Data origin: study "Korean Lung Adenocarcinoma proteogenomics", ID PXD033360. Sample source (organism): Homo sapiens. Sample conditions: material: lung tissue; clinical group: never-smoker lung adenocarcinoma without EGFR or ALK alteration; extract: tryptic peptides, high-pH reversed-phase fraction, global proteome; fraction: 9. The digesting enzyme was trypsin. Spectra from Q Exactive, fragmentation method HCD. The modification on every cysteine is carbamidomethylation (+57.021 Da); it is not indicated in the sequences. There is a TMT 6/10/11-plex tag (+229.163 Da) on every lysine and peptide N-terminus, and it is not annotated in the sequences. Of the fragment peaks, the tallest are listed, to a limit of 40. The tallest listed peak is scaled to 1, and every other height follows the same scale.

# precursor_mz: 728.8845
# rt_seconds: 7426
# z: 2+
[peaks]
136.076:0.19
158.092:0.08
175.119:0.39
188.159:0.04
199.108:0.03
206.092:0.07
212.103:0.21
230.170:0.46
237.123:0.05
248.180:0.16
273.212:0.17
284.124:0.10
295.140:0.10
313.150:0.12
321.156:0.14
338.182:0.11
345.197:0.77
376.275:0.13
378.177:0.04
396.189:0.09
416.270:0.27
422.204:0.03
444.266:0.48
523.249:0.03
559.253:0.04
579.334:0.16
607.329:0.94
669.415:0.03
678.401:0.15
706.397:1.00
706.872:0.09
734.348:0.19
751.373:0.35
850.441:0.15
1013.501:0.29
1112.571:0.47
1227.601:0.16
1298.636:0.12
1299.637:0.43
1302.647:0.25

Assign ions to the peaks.
b4+ = 706.397, b3+ = 607.329, b1+ = 345.197, b2+ = 444.266, y9+ = 1112.571, intact tag = 230.170, y1+ = 175.119, y6+ = 751.373, y8+ = 1013.501, a2+ = 416.270, internal PN = 212.103, y6-NH3+ = 734.348, Imm-Y = 136.076, a3+ = 579.334, y7+ = 850.441, a4+ = 678.401, y2-NH3+ = 321.156, internal PNT = 313.150, y2+ = 338.182, internal PNT-H2O = 295.140, y1-NH3+ = 158.092, y4-NH3+ = 523.249, y3-NH3+ = 422.204

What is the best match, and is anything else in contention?
1) DVYVPNTTYR	99%

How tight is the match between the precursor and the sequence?
Taking 728.8853 as the calculated m/z, the error equals -1.1 ppm.